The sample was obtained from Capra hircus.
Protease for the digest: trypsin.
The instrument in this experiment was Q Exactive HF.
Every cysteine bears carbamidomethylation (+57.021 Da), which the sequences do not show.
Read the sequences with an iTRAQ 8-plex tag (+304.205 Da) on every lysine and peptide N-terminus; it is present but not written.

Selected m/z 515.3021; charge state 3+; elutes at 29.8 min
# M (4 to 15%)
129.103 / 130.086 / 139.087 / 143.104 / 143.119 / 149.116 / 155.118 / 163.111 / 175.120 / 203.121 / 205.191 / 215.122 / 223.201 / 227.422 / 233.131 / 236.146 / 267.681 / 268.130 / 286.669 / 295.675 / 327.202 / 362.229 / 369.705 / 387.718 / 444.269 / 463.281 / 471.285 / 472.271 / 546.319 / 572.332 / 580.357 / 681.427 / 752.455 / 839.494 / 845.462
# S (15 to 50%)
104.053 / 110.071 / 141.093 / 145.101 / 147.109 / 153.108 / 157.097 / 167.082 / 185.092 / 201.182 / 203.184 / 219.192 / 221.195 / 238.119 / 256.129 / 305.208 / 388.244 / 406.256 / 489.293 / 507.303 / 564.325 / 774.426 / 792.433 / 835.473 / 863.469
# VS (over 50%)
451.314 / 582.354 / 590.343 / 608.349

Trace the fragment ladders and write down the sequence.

The neutral mass calculated from the precursor m/z 515.3021 and charge 3+ is 1542.884 Da.

y ladder, starting at 19.018 for water plus a proton, read from the C-terminus:
y1 451.314: +432.296 = K(+304.21)
y2 582.354: +131.040 = M
y3 681.427: +99.073 = V
y4 752.455: +71.028 = A
y5 839.494: +87.039 = S
Interval from the last y ion to the full peptide (MH+): 704.40 = residues left unassigned

Series: b; read from: N-terminus; start: a proton (1.007):
b1 406.256: +405.249 = T with the terminal +304.21
b2 507.303: +101.047 = T
b3 608.349: +101.046 = T
b5 792.433: +184.084 = maybe P + S; order not shown
b6 863.469: +71.036 = A
The gap from the last b ion to the whole peptide (MH+, less water) is 662.41, which corresponds to residues left unassigned

b 608.349 plus y 839.494 differs from the neutral mass plus two protons by 97.06 = P

The match is the peptide TTTPSAVMK. Its calculated mass is 1542.890 Da.

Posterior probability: 0.99
Peak labels: y1 = 451.314; y2 = 582.354; y3 = 681.427; y4 = 752.455; y5 = 839.494; b1 = 406.256; b2 = 507.303; b3 = 608.349; b5 = 792.433; b6 = 863.469; b2-H2O = 489.293; b3-H2O = 590.343; b5-H2O = 774.426; b6-H2O = 845.462; a3 = 580.357; a6 = 835.473; PS-CO internal = 157.097; PS-H2O internal = 167.082; PS internal = 185.092; M immonium = 104.053; tag ion = 305.208